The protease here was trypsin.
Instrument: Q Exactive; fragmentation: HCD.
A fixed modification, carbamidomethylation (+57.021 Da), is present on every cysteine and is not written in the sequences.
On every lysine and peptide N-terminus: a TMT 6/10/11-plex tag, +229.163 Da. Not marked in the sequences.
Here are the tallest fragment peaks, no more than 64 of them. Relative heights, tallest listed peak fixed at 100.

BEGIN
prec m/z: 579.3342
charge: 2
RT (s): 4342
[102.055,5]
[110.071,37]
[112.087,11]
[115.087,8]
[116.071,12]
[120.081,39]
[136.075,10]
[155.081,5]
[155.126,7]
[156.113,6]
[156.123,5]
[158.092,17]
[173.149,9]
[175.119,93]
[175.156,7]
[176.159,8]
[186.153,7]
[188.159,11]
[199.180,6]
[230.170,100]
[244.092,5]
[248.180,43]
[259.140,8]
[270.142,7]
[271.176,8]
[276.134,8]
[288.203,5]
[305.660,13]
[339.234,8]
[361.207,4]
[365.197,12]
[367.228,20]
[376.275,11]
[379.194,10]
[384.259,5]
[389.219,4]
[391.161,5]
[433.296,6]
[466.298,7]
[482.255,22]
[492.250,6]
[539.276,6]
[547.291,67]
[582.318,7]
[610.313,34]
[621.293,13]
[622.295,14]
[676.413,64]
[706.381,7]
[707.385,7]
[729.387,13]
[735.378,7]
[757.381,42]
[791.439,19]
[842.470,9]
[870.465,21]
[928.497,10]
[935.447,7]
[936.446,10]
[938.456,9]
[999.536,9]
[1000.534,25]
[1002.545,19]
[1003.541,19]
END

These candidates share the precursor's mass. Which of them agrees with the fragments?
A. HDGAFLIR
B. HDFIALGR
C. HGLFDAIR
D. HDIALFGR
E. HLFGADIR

HDGAFLIR (A).

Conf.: 99%
Peak assignments: [(230.170, "whole tag"), (175.119, "y1"), (676.413, "y6"), (757.381, "b5"), (120.081, "imm. F"), (110.071, "imm. H"), (610.313, "b4"), (482.255, "b2"), (870.465, "b6"), (367.228, "b1"), (791.439, "y7"), (158.092, "y1-NH3"), (305.660, "b4++"), (729.387, "a5"), (112.087, "imm. R-NH3"), (379.194, "b5++"), (842.470, "a6"), (339.234, "a1"), (271.176, "y2-NH3"), (276.134, "int(GAF)"), (582.318, "a4"), (539.276, "b3"), (244.092, "int(DGA)"), (288.203, "y2"), (384.259, "y3-NH3"), (391.161, "int(DGAF)"), (389.219, "int(GAFL)")]